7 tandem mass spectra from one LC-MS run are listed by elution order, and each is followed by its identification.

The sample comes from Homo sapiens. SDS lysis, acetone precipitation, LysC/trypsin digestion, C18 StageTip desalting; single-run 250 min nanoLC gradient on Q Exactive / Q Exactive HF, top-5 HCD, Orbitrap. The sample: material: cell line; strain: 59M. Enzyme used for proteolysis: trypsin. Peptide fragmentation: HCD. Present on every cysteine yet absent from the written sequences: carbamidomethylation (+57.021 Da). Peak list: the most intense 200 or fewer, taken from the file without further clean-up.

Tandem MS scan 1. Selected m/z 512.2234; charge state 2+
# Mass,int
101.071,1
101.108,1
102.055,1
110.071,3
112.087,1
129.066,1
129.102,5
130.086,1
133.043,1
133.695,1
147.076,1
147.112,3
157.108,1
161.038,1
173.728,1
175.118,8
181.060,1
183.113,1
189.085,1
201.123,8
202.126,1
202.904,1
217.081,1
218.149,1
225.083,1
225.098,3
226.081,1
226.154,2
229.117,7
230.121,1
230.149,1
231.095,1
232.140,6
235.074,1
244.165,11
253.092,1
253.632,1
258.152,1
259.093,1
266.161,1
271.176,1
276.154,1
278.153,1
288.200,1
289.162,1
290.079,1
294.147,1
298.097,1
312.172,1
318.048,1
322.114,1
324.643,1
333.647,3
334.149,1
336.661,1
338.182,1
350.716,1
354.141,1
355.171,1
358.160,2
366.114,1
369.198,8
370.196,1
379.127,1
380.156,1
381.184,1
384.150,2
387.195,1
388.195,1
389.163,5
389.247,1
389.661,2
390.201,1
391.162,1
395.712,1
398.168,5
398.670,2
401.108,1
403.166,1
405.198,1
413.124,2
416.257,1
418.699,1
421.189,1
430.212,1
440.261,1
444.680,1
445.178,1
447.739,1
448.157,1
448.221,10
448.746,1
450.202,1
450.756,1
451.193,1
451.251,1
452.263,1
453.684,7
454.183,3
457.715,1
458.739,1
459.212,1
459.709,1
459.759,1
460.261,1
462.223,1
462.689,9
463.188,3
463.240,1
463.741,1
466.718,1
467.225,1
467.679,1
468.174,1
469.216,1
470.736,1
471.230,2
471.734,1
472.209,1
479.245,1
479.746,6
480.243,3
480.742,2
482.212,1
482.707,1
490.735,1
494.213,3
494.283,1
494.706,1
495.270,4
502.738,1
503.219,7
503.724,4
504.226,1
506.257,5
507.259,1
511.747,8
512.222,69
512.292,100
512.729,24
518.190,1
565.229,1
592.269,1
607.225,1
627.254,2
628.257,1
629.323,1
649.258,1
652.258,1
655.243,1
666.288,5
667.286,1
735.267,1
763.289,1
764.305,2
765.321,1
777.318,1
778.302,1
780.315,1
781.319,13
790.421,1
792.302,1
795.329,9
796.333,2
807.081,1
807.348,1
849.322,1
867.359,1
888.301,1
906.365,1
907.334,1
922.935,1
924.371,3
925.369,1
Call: VEECHHGR, probability 99%
Organism: Homo sapiens; Precursor neutral mass: 1022.432 Da
Labelled peaks:
ion	m/z
parent 2+	512.222
y6	795.329
y7 2+	462.689
y1	175.118
y3	369.198
a2	201.123
parent-H2O 2+	503.219
b2	229.117
y7-H2O 2+	453.684
y2	232.140
y6 2+	398.168
y5	666.288
y6-H2O 2+	389.163
y4	506.257
parent-H2O 2+ M+1	503.724
y7	924.371
y5 2+	333.647
y7 2+ M+1	463.188
y7-H2O 2+ M+1	454.183
Imm-H	110.071
y6 M+1	796.333
b3	358.160
y6 2+ M+1	398.670
a5	627.254
y6-H2O 2+ M+1	389.661
b5	655.243
y5 M+1	667.286
Imm-E	102.055
y4 2+	253.632
Imm-R-NH3	112.087
b6	792.302
y6-H2O	777.318
y6-NH3	778.302
y7 M+1	925.369
y5 2+ M+1	334.149
b7	849.322
internal EE	259.093
internal EC	290.079
b4	518.190
internal EE-CO	231.095
b2 M+1	230.121
a2 M+1	202.126
y1-H2O	157.108
internal CH	298.097
y5-NH3	649.258
parent-H2O 2+ M+2	504.226
Imm-C(cam)	133.043
y7-H2O	906.365
a5 M+1	628.257
y4 M+1	507.259

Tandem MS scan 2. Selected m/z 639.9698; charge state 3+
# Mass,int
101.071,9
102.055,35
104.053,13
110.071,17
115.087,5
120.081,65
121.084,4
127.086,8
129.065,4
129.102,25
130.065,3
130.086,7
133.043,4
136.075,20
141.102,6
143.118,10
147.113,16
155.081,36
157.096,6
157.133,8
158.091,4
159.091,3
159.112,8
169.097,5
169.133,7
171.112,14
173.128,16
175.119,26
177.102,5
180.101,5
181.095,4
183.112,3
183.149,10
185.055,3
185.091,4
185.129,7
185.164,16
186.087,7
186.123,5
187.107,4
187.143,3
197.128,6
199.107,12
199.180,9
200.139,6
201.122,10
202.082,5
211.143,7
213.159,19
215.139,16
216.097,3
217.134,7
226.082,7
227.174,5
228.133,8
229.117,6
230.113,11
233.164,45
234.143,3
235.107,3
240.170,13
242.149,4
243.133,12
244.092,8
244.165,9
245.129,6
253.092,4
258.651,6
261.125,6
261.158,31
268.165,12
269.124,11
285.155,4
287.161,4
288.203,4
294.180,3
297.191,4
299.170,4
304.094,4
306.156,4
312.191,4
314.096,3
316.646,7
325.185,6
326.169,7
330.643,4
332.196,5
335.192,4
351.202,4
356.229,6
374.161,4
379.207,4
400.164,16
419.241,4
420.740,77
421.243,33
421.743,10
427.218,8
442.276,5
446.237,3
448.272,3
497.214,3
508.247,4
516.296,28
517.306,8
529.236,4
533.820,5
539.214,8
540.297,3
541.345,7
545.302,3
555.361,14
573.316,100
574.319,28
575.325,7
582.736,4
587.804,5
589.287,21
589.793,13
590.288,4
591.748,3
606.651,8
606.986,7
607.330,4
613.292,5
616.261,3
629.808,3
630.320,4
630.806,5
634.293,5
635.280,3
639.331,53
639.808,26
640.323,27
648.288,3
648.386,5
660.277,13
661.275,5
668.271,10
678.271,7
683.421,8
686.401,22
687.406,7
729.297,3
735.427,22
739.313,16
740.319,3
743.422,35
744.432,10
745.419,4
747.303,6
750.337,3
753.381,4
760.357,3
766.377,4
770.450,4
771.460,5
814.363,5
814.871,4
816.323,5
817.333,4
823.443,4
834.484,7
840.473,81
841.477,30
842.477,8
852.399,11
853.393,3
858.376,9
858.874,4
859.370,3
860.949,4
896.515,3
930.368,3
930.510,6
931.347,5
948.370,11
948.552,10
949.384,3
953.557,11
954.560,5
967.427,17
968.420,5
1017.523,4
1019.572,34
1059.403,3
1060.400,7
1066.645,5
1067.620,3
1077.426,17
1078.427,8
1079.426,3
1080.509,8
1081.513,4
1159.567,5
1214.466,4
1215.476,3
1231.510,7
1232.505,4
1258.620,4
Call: MPGNPYSSNEPGIGPLMR with an M+1 precursor, probability 90%
Organism: Homo sapiens; Precursor neutral mass: 1916.888 Da (M+1 peak)
Labelled peaks:
ion	m/z
y5	573.316
y8	840.473
y8 2+	420.740
Imm-E	102.055
y7	743.422
y8 2+ M+1	421.243
y8 M+1	841.477
y5 M+1	574.319
y4	516.296
y1	175.119
y6	686.401
Imm-Y	136.075
b10	1077.426
b4	400.164
Imm-M	104.053
b6	660.277
internal PGI	268.165
internal PGN	269.124
y7 M+1	744.432
y8 2+ M+2	421.743
b10 M+1	1078.427
y8 M+2	842.477
internal GIG	228.133
b12	1231.510
internal PYSSNE	678.271
y6 M+1	687.406
y5 M+2	575.325
b10-NH3	1060.400
y4 2+	258.651
internal PGIG	325.185
b7	747.303
b6 M+1	661.275
internal PGNPY	529.236
y3	419.241
b12 M+1	1232.505
y8-NH3	823.443
y6-NH3 2+	335.192
y2	306.156
y1-NH3	158.091
y5 2+	287.161
b12-NH3	1214.466
b12-NH3 M+1	1215.476
b7-H2O	729.297
b5	497.214
b10 M+2	1079.426
b9-H2O	930.368

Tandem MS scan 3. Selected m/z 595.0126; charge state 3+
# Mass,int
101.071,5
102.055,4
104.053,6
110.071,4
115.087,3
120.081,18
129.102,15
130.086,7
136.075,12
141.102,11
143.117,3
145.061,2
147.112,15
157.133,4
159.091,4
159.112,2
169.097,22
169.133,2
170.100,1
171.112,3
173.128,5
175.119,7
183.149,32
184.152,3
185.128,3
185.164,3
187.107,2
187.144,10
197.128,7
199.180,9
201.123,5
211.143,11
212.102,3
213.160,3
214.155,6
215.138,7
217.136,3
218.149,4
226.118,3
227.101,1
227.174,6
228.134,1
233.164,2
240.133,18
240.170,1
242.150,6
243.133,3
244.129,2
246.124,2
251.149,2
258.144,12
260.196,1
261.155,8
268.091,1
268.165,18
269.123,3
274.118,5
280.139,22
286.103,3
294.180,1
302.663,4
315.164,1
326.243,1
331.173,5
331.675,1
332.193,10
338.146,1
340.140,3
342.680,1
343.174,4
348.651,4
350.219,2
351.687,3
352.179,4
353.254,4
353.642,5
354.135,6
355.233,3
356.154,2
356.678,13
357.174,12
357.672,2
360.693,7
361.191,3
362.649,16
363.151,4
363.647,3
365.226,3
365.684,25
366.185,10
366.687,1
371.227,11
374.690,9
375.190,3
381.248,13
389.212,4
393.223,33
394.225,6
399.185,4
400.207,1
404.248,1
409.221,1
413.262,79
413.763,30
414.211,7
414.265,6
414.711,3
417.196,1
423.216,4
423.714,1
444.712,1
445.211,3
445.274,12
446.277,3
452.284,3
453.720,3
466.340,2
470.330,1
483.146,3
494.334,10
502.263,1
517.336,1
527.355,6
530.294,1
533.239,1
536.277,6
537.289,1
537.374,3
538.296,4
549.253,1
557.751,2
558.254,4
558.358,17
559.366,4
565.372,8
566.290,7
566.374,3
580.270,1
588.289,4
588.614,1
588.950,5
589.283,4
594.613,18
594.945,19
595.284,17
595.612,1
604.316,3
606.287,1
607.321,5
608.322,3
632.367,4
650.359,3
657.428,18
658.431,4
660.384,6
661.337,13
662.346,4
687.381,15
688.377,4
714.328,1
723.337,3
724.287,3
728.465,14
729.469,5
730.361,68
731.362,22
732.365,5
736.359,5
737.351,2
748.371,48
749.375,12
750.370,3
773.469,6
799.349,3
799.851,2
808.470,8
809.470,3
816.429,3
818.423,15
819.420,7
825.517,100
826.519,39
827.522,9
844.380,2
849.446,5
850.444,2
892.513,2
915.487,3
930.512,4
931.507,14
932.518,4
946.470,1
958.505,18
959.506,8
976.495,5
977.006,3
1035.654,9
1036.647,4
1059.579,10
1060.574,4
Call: (carb)-VHLPNGSPIPAVLLANK, probability 99%
Organism: Homo sapiens; Precursor neutral mass: 1782.016 Da
Labelled peaks:
ion	m/z
y8	825.517
y8 2+	413.262
b7-H2O	730.361
b7	748.371
y8 M+1	826.519
b3	393.223
internal LP-CO	183.149
y8 2+ M+1	413.763
b7-H2O 2+	365.684
b2	280.139
internal PA	169.097
b7-H2O M+1	731.362
b9	958.505
y6	657.428
internal PAV	268.165
y5	558.358
y1-H2O	129.102
y1	147.112
y7	728.465
b6	661.337
internal IPAV	381.248
y4	445.274
b7 M+1	749.375
internal PA-CO	141.102
internal LP	211.143
y3	332.193
internal PAVLL	494.334
b7-H2O 2+ M+1	366.185
internal LL-CO	199.180
y8 M+2	827.522
y10	1035.654
b7 2+	374.690
internal PAVLLA	565.372
y2	261.155
b9 M+1	959.506
internal PNGSPI	566.290
b8-H2O 2+	414.211
y1-NH3	130.086
b3 M+1	394.225
y8 2+ M+2	414.265
internal LL	227.174
y7 M+1	729.469
b7-H2O M+2	732.365
b6 2+	331.173
y6 M+1	658.431
internal LA-CO	157.133
Imm-H	110.071
y5 M+1	559.366
b5 2+	302.663
b8 2+	423.216
a9	930.512
internal PNG	269.123
internal AV-CO	143.117
internal LP-CO M+1	184.152
b7 2+ M+1	375.190
b5	604.316
b8-H2O 2+ M+1	414.711
internal PAVLLA M+1	566.374
y4 M+1	446.277
a3	365.226
internal AV	171.112
internal VL	213.160
internal VL-CO	185.164
a1	115.087
internal PN	212.102
internal LA	185.128
internal GS	145.061
y2-NH3	244.129
internal HL	251.149
internal PNGS	356.154
b6 2+ M+1	331.675
y3-NH3	315.164
internal VLL	326.243
internal PA M+1	170.100
b7-H2O 2+ M+2	366.687

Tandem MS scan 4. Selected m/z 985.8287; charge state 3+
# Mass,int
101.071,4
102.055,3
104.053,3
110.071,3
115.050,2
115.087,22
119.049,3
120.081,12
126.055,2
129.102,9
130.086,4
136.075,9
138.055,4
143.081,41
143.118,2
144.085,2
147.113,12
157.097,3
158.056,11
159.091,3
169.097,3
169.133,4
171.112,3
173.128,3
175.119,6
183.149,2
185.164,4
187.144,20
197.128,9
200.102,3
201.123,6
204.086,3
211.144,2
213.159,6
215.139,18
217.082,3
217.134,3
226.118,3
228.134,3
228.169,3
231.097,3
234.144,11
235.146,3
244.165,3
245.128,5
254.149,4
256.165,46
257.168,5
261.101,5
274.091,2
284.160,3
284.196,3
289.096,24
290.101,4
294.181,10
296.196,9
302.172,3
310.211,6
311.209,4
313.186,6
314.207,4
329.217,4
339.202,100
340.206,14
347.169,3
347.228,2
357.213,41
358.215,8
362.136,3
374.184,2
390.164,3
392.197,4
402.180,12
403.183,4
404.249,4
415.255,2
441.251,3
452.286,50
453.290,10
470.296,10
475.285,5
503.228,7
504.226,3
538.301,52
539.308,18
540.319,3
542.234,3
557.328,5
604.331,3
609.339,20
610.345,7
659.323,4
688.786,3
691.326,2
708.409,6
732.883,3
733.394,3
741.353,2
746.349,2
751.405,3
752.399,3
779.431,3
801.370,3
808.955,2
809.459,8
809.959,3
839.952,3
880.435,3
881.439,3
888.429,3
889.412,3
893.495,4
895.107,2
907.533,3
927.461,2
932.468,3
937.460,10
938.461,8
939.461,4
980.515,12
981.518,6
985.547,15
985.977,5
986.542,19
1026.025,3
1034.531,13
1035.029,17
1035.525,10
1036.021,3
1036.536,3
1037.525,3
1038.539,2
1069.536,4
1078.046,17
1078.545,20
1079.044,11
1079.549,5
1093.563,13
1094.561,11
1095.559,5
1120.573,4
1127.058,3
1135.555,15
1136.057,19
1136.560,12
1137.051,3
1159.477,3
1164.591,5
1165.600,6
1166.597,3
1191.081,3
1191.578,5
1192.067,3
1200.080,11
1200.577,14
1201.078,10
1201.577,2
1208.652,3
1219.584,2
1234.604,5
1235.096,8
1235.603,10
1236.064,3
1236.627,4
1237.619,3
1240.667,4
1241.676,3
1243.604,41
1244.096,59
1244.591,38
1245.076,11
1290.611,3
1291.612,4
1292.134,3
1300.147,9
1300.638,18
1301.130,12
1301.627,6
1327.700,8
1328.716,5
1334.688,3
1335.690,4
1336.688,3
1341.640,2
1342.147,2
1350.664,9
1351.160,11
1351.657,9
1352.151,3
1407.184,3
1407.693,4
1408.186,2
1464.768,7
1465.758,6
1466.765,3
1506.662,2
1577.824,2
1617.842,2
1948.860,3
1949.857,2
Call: (carb)-VLTLSEDSPYETLHSFISNAVAPFFK, probability 99%
Organism: Homo sapiens; Precursor neutral mass: 2954.464 Da
Labelled peaks:
ion	m/z
b3-H2O	339.202
y22 2+ M+1	1244.096
y4	538.301
b4-H2O	452.286
b2	256.165
b3	357.213
y22 2+	1243.604
b1	143.081
y22 2+ M+2	1244.591
a1	115.087
y5	609.339
internal LT-CO	187.144
y19 2+ M+1	1078.545
y20 2+ M+1	1136.057
y4 M+1	539.308
internal LT	215.139
y23 2+ M+1	1300.638
y18 2+ M+1	1035.029
y19 2+	1078.046
y20 2+	1135.555
b3-H2O M+1	340.206
y21 2+ M+1	1200.577
y18 2+	1034.531
Imm-F	120.081
y23 2+ M+2	1301.130
y20 2+ M+2	1136.560
y9	980.515
y1	147.113
y21 2+	1200.080
y24 2+ M+1	1351.160
y19 2+ M+2	1079.044
y2	294.181
b4	470.296
b4-H2O M+1	453.290
y18 2+ M+2	1035.525
y21 2+ M+2	1201.078
y23 2+	1300.147
internal LT-H2O	197.128
y24 2+ M+2	1351.657
y24 2+	1350.664
Imm-Y	136.075
y1-H2O	129.102
y12	1327.700
b3 M+1	358.215
y5 M+1	610.345
y13	1464.768
y6	708.409
y9 M+1	981.518
internal LS	201.123
y23 2+ M+3	1301.627
y21-H2O 2+ M+1	1191.578
y19 2+ M+3	1079.549
internal PF	245.128
b5	557.328
b2 M+1	257.168
y1-NH3	130.086
y11	1240.667
a3	329.217
y23-NH3 2+	1291.612
y19-NH3 2+	1069.536
internal PFF	392.197
y8	893.495
internal LS-CO	173.128
Imm-H	110.071
y21-H2O 2+	1191.081
a2	228.169
y24 2+ M+3	1352.151
internal TLS	302.172
internal AP	169.097
internal ET	231.097
y13 2+	732.883
internal PF-CO	217.134
internal PYE	390.164
y11 M+1	1241.676
y18 2+ M+3	1036.021
internal AV	171.112
y18-NH3 2+	1026.025
y3	441.251
Imm-E	102.055
internal TLS-H2O	284.160
y15 2+	839.952
internal SE	217.082
b8	888.429
b1 M+1	144.085
y21 2+ M+3	1201.577
internal PYETLH	741.353
internal LTLS	415.255
internal AV-CO	143.118

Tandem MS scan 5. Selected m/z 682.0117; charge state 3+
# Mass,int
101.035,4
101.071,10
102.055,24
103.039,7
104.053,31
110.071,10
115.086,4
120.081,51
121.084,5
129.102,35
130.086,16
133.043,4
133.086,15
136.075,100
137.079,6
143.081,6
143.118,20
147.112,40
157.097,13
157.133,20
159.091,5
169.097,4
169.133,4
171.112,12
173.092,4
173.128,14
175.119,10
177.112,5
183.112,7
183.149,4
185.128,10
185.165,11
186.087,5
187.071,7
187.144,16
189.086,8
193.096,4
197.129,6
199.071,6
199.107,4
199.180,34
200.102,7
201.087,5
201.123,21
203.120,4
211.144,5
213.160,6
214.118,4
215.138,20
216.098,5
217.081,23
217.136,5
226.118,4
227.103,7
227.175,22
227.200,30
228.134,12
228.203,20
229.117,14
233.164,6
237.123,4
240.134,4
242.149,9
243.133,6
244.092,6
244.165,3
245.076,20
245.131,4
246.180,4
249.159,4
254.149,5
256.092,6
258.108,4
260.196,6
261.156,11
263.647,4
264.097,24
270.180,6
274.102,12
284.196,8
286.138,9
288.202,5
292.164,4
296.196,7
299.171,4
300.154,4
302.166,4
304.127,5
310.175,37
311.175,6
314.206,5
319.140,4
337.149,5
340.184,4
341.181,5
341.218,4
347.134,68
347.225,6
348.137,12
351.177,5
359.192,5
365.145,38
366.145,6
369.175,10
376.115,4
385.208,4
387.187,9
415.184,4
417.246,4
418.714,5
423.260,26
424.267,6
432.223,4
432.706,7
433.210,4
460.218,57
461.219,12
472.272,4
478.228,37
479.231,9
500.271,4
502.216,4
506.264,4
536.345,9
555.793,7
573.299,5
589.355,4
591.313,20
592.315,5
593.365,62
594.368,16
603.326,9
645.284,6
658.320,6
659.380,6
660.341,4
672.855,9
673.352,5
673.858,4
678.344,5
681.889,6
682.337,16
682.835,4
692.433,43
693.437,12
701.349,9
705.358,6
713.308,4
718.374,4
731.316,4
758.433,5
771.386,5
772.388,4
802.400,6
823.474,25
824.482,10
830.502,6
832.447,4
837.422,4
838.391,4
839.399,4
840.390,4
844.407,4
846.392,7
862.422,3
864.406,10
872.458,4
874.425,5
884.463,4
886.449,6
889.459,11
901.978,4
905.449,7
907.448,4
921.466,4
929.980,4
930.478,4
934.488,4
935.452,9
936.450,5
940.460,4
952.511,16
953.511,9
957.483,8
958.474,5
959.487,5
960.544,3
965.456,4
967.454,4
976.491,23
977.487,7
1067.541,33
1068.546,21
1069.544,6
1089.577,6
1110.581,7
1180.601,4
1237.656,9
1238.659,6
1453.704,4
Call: (carb)-GYTLLSEGIDEMVGIIYK, probability 99%
Organism: Homo sapiens; Precursor neutral mass: 2043.013 Da
Labelled peaks:
ion	m/z
Imm-Y	136.075
b3-H2O	347.134
y5	593.365
b4-H2O	460.218
y6	692.433
y1	147.112
b3	365.145
y2	310.175
b4	478.228
y1-H2O	129.102
internal LL-CO	199.180
y9	1067.541
Imm-M	104.053
y3	423.260
y7	823.474
Imm-E	102.055
b2	264.097
internal SE	217.081
internal LL	227.175
internal LS	201.123
y9 M+1	1068.546
internal GI-CO	143.118
b5	591.313
internal TL	215.138
internal DE	245.076
y8	952.511
y5 M+1	594.368
internal TL-CO	187.144
y1-NH3	130.086
internal LS-CO	173.128
internal ID	229.117
internal VG	157.097
y6 M+1	693.437
b4-H2O M+1	461.219
internal SEG	274.102
b3-H2O M+1	348.137
internal GI	171.112
y7 M+1	824.482
b8	864.406
internal LSEG	387.187
internal GID	286.138
y11	1237.656
b4 M+1	479.231
y4	536.345
y8 M+1	953.511
internal GII	284.196
internal SE-CO	189.086
internal LLS-H2O	296.196
b8-H2O	846.392
internal LS-H2O	183.112
internal EG	187.071
Imm-Y M+1	137.079
y11 M+1	1238.659
internal TL-H2O	197.129
internal SE-H2O	199.071
internal VGI	270.180
b3 M+1	366.145
y2 M+1	311.175
internal SEG-H2O	256.092
y3 M+1	424.267
y9 M+2	1069.544
b5 M+1	592.315
b5-H2O	573.299
a3	337.149
internal LLS	314.206
b6	678.344
internal DEM	376.115
b1	101.035
internal EGID	415.184
y2-H2O	292.164
internal EGI	300.154

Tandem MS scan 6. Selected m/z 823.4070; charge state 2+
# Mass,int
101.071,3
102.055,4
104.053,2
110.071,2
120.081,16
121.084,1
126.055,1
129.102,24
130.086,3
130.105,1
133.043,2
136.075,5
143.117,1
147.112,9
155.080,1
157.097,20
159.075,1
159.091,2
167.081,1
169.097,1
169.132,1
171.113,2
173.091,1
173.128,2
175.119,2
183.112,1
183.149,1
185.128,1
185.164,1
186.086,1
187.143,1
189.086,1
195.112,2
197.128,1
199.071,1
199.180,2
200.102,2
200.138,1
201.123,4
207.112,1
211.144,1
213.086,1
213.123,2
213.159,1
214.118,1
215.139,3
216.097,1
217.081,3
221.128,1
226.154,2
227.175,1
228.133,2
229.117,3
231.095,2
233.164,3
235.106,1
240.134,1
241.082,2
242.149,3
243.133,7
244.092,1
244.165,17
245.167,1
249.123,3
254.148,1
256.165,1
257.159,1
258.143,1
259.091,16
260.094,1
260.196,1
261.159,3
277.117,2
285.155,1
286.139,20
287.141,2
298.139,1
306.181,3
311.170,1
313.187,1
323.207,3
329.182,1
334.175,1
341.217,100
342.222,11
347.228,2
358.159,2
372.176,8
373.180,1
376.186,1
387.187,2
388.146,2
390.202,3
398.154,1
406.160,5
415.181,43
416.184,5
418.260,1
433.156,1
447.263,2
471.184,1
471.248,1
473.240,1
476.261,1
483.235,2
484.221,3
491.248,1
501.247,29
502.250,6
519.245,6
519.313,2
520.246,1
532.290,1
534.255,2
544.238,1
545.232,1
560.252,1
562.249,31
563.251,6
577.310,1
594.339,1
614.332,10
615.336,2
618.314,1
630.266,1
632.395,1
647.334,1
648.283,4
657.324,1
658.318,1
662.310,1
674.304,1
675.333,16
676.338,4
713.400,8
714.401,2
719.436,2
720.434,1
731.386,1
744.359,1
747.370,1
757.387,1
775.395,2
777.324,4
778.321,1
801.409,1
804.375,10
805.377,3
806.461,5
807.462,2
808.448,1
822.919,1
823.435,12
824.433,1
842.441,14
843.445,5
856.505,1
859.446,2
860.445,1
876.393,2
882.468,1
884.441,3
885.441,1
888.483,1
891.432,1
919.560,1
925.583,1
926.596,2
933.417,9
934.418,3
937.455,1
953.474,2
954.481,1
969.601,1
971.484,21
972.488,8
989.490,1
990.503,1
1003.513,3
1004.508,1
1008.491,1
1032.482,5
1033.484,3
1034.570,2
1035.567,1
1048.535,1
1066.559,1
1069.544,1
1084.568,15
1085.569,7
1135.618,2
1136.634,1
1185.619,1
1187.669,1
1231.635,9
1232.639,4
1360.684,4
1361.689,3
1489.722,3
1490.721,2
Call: (carb)-IEEFLEEVLCPPK, probability 99%
Organism: Homo sapiens; Precursor neutral mass: 1644.799 Da
Labelled peaks:
ion	m/z
y3	341.217
b3	415.181
b4	562.249
y4	501.247
a1	129.102
y8	971.484
b2	286.139
b1	157.097
y2	244.165
internal EE	259.091
b5	675.333
Imm-F	120.081
y9	1084.568
y7	842.441
y3 M+1	342.222
y5	614.332
b6	804.375
y10	1231.635
b7	933.417
y1	147.112
internal LEE	372.176
y6	713.400
y8 M+1	972.488
internal LE	243.133
y9 M+1	1085.569
y4 M+1	502.250
internal EEFL	519.245
b4 M+1	563.251
b3 M+1	416.184
b8	1032.482
internal EEF	406.160
y7 M+1	843.445
Imm-E	102.055
b5 M+1	676.338
y10 M+1	1232.639
internal EV-CO	201.123
y11	1360.684
internal EFL	390.202
b6 M+1	805.377
b7 M+1	934.418
y1-NH3	130.086
internal EF-CO	249.123
y3-H2O	323.207
internal EV	229.117
internal LE-CO	215.139
y12	1489.722
internal FL	261.159
b8 M+1	1033.484
internal FL-CO	233.164
y11 M+1	1361.689
y4-NH3	484.221
a4	534.255
y5 M+1	615.336
y8-H2O	953.474
y4-H2O	483.235
y6 M+1	714.401
internal EE-H2O	241.082
y2-H2O	226.154
internal EF	277.117
y12 M+1	1490.721
internal EE-CO	231.095
a3	387.187
internal EEV	358.159
internal EEF-H2O	388.146
b2 M+1	287.141
internal PP	195.112
Imm-C(cam)	133.043
a2	258.143
Imm-F M+1	121.084
internal VL-CO	185.164
internal VL	213.159
internal EE M+1	260.094
a1 M+1	130.105
y8-H2O M+1	954.481
y2 M+1	245.167
a5	647.334
internal EEFL M+1	520.246
internal LEE M+1	373.180
b5-H2O	657.324
b4-H2O	544.238
y9-H2O	1066.559

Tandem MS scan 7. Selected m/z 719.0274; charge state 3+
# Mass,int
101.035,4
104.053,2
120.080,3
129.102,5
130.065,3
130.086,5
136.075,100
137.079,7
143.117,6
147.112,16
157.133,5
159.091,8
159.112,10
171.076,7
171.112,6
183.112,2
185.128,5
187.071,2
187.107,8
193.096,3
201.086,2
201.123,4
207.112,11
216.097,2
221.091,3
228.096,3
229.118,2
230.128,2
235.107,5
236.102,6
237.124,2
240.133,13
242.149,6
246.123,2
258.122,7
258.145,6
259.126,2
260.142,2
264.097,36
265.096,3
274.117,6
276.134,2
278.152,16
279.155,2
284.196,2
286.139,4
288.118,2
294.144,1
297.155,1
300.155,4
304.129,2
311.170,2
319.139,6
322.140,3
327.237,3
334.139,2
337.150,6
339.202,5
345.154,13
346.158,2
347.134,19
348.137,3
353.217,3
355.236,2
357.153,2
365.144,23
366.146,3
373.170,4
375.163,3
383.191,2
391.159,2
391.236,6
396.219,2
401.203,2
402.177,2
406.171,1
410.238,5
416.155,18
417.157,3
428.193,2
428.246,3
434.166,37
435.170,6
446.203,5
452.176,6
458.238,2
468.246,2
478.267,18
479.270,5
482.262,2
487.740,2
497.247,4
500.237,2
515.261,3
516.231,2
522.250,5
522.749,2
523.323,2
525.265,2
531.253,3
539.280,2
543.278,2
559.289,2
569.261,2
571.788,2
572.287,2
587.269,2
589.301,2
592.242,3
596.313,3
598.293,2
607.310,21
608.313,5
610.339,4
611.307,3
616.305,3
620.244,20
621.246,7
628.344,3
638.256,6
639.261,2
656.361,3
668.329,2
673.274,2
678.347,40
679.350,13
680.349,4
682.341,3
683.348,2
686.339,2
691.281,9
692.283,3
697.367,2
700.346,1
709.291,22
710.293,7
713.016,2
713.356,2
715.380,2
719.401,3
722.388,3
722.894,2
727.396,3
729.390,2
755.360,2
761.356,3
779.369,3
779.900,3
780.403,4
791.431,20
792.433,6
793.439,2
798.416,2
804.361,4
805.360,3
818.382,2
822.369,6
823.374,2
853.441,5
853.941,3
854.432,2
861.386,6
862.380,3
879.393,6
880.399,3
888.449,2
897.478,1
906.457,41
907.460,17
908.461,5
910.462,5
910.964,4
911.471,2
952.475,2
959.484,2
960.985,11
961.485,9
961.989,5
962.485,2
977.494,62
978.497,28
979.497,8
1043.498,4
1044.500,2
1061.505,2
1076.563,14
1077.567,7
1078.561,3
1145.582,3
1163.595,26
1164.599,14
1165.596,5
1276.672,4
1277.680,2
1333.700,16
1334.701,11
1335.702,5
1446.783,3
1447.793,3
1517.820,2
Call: (carb)-GYTSWAIGLSVADLAESIMK, probability 99%
Organism: Homo sapiens; Precursor neutral mass: 2154.060 Da
Labelled peaks:
ion	m/z
Imm-Y	136.075
y9	977.494
y8	906.457
y6	678.347
b4-H2O	434.166
b2	264.097
y9 M+1	978.497
y11	1163.595
b3	365.144
b6	709.291
y5	607.310
y7	791.431
b5-H2O	620.244
b3-H2O	347.134
y4	478.267
y8 M+1	907.460
y13	1333.700
y2	278.152
y1	147.112
y11 M+1	1164.599
y10	1076.563
internal GLS-H2O	240.133
internal SWA	345.154
y6 M+1	679.350
y13 M+1	1334.701
internal SV-CO	159.112
b6-H2O	691.281
internal SV	187.107
Imm-W	159.091
y9 M+2	979.497
y10 M+1	1077.567
b5-H2O M+1	621.246
b6 M+1	710.293
internal WA	258.122
Imm-Y M+1	137.079
b4	452.176
internal IG	171.112
b4-H2O M+1	435.170
b5	638.256
b7	822.369
b8	879.393
internal IG-CO	143.117
y3	391.236
internal GLS	258.145
internal AIG	242.149
internal SW	274.117
a2	236.102
a3	337.150
y7 M+1	792.433
b8-H2O	861.386
y1-NH3	130.086
internal TSWA	446.203
y1-H2O	129.102
y11 M+2	1165.596
y8 M+2	908.461
internal AI-CO	157.133
y5 M+1	608.313
y4 M+1	479.270
internal AI	185.128
y13 M+2	1335.702
b1	101.035
internal LS	201.123
b7-H2O	804.361
y12	1276.672
internal SVAD	373.170
internal ADL	300.155
internal VAD	286.139
y6 M+2	680.349
b6-H2O M+1	692.283
y14	1446.783
b3 M+1	366.146
b3-H2O M+1	348.137
y14 M+1	1447.793
b8 M+1	880.399
b7-H2O M+1	805.360
internal TSW	375.163
y11-H2O	1145.582
y10 M+2	1078.561
y5-H2O	589.301
internal AD	187.071
internal SW-CO	246.123
b7 M+1	823.374
internal SWAI	458.238
internal TSW-H2O	357.153
y7 M+2	793.439
y12 M+1	1277.680
internal DL	229.118
y15	1517.820
internal AES	288.118
b10-H2O	1061.505
internal WA-CO	230.128
y8-H2O	888.449
internal LAES	401.203
internal AE	201.086
y9-H2O	959.484
internal LS-H2O	183.112
y2 M+1	279.155
y7 2+	396.219
y2-H2O	260.142
Imm-M	104.053
internal SWA M+1	346.158
b5 M+1	639.261
internal IGL	284.196
internal WA M+1	259.126
y14-NH3 2+	715.380